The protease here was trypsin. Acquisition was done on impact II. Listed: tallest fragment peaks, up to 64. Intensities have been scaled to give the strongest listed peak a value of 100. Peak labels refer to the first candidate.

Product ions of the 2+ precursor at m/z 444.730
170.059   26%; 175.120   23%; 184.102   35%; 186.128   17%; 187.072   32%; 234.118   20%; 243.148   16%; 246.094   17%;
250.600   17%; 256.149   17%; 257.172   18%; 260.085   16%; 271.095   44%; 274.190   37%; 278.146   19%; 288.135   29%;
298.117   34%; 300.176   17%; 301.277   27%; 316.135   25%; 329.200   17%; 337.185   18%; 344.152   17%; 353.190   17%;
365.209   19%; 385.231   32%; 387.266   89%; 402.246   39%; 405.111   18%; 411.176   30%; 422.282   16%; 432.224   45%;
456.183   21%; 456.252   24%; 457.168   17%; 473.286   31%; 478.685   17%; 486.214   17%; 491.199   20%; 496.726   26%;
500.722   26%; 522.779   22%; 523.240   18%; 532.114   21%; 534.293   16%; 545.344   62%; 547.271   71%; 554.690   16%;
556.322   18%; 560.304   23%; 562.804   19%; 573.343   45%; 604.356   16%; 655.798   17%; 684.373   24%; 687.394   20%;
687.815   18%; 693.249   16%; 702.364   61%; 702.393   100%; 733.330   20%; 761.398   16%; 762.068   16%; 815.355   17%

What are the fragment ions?
y1 (175.120), y2 (274.190), y3 (387.266), y4 (573.343), y5 (702.393), b2 (187.072), y4-NH3 (556.322), y5-H2O (684.373)

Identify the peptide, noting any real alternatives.
1. GEEWLVR 0.95

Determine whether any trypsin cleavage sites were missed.
None were missed.

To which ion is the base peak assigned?
The peak at m/z 702.393 belongs to y5, i.e. the last 5 residues (EWLVR), charge 1+.

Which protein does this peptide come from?
Major vault protein (Mvp, Q62667), residues 193 to 199.

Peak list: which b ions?
b2.